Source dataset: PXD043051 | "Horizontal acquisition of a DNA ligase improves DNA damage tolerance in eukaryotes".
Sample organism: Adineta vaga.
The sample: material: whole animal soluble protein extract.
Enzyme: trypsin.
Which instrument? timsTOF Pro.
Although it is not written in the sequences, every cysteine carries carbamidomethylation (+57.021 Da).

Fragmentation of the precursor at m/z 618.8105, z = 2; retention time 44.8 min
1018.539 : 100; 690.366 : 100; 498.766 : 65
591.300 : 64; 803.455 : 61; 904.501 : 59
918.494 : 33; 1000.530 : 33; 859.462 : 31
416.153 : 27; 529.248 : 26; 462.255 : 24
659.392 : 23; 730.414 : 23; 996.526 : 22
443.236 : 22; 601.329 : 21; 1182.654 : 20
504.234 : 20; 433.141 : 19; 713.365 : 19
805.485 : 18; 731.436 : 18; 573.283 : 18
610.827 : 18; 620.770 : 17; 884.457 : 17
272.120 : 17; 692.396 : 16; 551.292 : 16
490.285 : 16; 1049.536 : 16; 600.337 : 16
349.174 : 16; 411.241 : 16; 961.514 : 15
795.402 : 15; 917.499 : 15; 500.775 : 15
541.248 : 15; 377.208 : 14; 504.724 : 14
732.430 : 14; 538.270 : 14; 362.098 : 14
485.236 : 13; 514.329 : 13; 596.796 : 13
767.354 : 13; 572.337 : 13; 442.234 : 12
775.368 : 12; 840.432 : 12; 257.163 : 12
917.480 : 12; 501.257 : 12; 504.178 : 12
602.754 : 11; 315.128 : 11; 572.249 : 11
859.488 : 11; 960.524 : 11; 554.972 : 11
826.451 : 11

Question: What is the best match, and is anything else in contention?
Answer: SMNTLVELSDK
Confidence in the match: 99%

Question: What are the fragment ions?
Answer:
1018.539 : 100 [y9]; 690.366 : 100 [y6]; 498.766 : 65 [none]
591.300 : 64 [y5]; 803.455 : 61 [y7]; 904.501 : 59 [y8]
918.494 : 33 [none]; 1000.530 : 33 [y9-H2O]; 859.462 : 31 [none]
416.153 : 27 [b4-H2O]; 529.248 : 26 [b5-H2O]; 462.255 : 24 [y4]
659.392 : 23 [none]; 730.414 : 23 [none]; 996.526 : 22 [none]
443.236 : 22 [none]; 601.329 : 21 [none]; 1182.654 : 20 [none]
504.234 : 20 [none]; 433.141 : 19 [none]; 713.365 : 19 [none]
805.485 : 18 [none]; 731.436 : 18 [none]; 573.283 : 18 [y5-H2O]
610.827 : 18 [none]; 620.770 : 17 [none]; 884.457 : 17 [none]
272.120 : 17 [none]; 692.396 : 16 [none]; 551.292 : 16 [none]
490.285 : 16 [none]; 1049.536 : 16 [none]; 600.337 : 16 [none]
349.174 : 16 [y3]; 411.241 : 16 [none]; 961.514 : 15 [none]
795.402 : 15 [none]; 917.499 : 15 [none]; 500.775 : 15 [y9-H2O²⁺]
541.248 : 15 [none]; 377.208 : 14 [none]; 504.724 : 14 [none]
732.430 : 14 [none]; 538.270 : 14 [none]; 362.098 : 14 [none]
485.236 : 13 [none]; 514.329 : 13 [none]; 596.796 : 13 [none]
767.354 : 13 [none]; 572.337 : 13 [none]; 442.234 : 12 [none]
775.368 : 12 [b7]; 840.432 : 12 [none]; 257.163 : 12 [none]
917.480 : 12 [none]; 501.257 : 12 [y9-NH3²⁺]; 504.178 : 12 [none]
602.754 : 11 [none]; 315.128 : 11 [none]; 572.249 : 11 [none]
859.488 : 11 [none]; 960.524 : 11 [none]; 554.972 : 11 [none]
826.451 : 11 [none]

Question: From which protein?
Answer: Phosphodiesterase (EDS130_LOCUS30394, A0A815DQU0, Adineta ricciae), residues 99 to 109 (other genes whose proteins hold it: 1).

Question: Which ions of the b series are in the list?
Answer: b7.

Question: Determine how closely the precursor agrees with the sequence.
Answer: The calculated m/z is 618.8107, so the error is -0.2 ppm.

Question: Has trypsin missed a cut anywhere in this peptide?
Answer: No missed sites.